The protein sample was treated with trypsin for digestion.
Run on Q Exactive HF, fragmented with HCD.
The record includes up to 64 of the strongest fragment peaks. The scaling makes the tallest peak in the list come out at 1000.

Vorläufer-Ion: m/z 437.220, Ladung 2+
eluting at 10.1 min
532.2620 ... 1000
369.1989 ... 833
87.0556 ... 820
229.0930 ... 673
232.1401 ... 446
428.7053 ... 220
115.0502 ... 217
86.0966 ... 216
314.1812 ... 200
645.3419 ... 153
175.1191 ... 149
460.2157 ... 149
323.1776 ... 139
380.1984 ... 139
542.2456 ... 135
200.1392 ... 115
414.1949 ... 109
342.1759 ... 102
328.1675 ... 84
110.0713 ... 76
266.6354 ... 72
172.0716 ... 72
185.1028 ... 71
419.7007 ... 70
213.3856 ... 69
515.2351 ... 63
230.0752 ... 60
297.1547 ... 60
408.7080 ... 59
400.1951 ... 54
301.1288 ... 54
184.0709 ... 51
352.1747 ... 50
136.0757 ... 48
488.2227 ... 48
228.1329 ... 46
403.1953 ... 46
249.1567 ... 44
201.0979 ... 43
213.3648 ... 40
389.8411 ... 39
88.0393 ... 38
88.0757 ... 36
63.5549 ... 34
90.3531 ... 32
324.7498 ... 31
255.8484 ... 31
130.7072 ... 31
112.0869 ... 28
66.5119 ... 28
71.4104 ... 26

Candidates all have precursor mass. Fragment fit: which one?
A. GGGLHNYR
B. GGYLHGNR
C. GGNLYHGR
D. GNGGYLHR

Choice C (GGNLYHGR).

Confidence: very high
Annotation:
- y4+, 532.26
- y3+, 369.20
- a2+, 87.06
- b3+, 229.09
- y2+, 232.14
- prec-NH3++, 428.71
- b2+, 115.05
- imm(L/I), 86.10
- a4+, 314.18
- y5+, 645.34
- y1+, 175.12
- y5++, 323.18
- y6++, 380.20
- internal NL-CO, 200.14
- b4+, 342.18
- imm(H), 110.07
- y4++, 266.64
- internal GN, 172.07
- y4-NH3+, 515.24
- y7++, 408.71
- y7-NH3++, 400.20
- internal YH, 301.13
- y3-NH3+, 352.17
- imm(Y), 136.08
- internal NL, 228.13
- a3+, 201.10
- imm(R-NH3), 112.09